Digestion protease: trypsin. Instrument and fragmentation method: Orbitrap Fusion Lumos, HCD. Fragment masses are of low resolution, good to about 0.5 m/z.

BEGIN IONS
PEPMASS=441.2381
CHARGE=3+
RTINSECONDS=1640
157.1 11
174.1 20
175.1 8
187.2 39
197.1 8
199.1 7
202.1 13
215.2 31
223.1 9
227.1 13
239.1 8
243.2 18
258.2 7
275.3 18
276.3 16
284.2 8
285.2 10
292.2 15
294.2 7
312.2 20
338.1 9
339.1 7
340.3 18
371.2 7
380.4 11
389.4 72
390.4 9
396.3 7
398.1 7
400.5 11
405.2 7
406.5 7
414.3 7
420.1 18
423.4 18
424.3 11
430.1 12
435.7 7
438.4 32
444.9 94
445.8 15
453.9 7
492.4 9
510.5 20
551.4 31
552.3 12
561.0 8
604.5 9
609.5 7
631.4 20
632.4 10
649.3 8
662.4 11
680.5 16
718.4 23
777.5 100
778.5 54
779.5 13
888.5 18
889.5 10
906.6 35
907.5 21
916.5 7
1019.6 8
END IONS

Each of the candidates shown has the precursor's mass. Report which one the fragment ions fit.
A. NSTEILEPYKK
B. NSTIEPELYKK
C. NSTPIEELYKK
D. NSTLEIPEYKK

Selected: B, NSTIEPELYKK.

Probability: 99%
Annotated peaks: 777.5 = y_6+, 444.9 = y_7-H2O++, 389.4 = y_6++, 778.5 = y_6+ isotope, 906.6 = y_7+, 438.4 = y_3+, 551.4 = y_4+, 907.5 = y_7+ isotope, 174.1 = a_2+, 510.5 = y_8++, 888.5 = y_7-H2O+, 275.3 = y_2+, 680.5 = y_5+, 202.1 = b_2+, 552.3 = y_4+ isotope, 380.4 = y_6-H2O++, 889.5 = y_7-H2O+ isotope, 285.2 = b_3-H2O+, 604.5 = y_10++, 561.0 = y_9++, 1019.6 = y_8+, 258.2 = y_2-NH3+, 453.9 = y_7++